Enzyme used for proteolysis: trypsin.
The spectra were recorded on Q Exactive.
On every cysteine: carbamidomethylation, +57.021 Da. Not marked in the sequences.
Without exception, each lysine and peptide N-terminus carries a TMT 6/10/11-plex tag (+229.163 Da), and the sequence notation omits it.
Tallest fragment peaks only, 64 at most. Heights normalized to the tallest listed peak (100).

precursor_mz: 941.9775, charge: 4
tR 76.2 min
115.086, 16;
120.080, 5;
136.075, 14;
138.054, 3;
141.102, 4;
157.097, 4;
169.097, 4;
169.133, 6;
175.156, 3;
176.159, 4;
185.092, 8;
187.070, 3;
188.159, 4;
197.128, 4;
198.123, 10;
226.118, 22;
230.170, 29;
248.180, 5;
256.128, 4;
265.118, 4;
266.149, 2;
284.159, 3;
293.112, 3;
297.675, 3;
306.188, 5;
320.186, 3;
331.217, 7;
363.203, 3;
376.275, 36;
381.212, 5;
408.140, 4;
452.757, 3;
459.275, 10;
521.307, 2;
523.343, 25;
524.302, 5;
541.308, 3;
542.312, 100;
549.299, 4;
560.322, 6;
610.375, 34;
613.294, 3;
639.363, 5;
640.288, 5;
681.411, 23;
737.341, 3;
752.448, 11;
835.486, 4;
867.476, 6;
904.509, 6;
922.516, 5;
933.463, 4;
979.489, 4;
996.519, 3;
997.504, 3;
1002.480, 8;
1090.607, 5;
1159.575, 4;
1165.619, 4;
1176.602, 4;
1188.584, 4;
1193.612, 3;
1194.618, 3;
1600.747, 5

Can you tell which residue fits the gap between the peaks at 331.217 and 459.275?
Measured gap 128.058 versus residue mass 128.059: a match to glutamine (Q).

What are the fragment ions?
y1 = 376.28 | y2 = 523.34 | y3 = 610.38 | y4 = 681.41 | y5 = 752.45 | y6 = 867.48 | y7 = 996.52 | y8 = 1159.58 | y19(2+) = 1176.60 | b1 = 331.22 | b2 = 459.28 | b3 = 640.29 | b4 = 737.34 | b6 = 933.46 | b9 = 1188.58 | y7-NH3 = 979.49 | b3-H3PO4 = 542.31 | b4-H3PO4 = 639.36 | b6-H3PO4 = 835.49 | b7-H3PO4 = 922.52 | b7-H2O = 1002.48 | b9-H3PO4 = 1090.61 | int. PA-CO = 141.10 | int. SP-CO = 157.10 | int. PA = 169.10 | int. PV-CO = 169.13 | int. SP = 185.09 | int. DA = 187.07 | int. PV = 197.13 | int. PQ-CO = 198.12 | int. PQ = 226.12 | int. SPA = 256.13 | int. YE-CO = 265.12 | int. PAP = 266.15 | int. PVS = 284.16 | int. YE = 293.11 | int. PPVS = 381.21 | int. YED = 408.14 | int. PPVSPA = 549.30 | int. PTEER = 613.29 | Imm-F = 120.08 | Imm-Y = 136.08 | whole tag = 230.17

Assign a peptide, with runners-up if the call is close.
TQT[Phospho]PPVSPAPQPTEERLPSSPVYEDAASFK (confident)